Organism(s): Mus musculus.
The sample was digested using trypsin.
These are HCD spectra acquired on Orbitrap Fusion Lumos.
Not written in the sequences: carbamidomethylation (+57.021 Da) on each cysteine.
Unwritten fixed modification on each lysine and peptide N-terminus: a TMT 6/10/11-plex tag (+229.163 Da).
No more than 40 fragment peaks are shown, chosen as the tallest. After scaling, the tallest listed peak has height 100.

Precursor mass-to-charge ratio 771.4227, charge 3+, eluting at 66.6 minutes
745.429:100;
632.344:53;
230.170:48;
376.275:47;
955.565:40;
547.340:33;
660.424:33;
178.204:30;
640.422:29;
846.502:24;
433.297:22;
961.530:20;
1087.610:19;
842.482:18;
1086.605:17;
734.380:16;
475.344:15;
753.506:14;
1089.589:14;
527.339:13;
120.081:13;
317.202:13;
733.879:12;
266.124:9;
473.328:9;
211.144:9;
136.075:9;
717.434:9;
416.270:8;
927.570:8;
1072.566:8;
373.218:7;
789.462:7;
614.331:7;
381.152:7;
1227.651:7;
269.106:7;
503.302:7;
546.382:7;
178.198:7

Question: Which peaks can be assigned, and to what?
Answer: 376.275 y1 | 433.297 y2 | 547.340 y3 | 660.424 y4 | 846.502 y5 | 961.530 y6 | 1089.589 y7 | 317.202 b1 | 416.270 b2 | 503.302 b3 | 632.344 b4 | 745.429 b5 | 842.482 b6 | 955.565 b7 | 1086.605 b8 | 733.879 b11 2+ | 1072.566 y7-NH3 | 614.331 b4-H2O | 717.434 a5 | 927.570 a7 | 211.144 int(LP) | 266.124 int(HQ) | 269.106 int(MH) | 381.152 int(HQD) | 230.170 cleaved tag | 734.380 b11 2+ 13C | 1087.610 b8 13C

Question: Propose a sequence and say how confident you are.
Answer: SVSELPIMHQDWLNGK
Probability correct: 99%
Another precursor seems to contribute: SPLIIFSDCNM[+15.9949]ENAVK/3 at m/z 771.41, with 475.344 y2 | 527.339 b3 | 546.382 y3 | 640.422 b4 | 753.506 b5 | 789.462 y5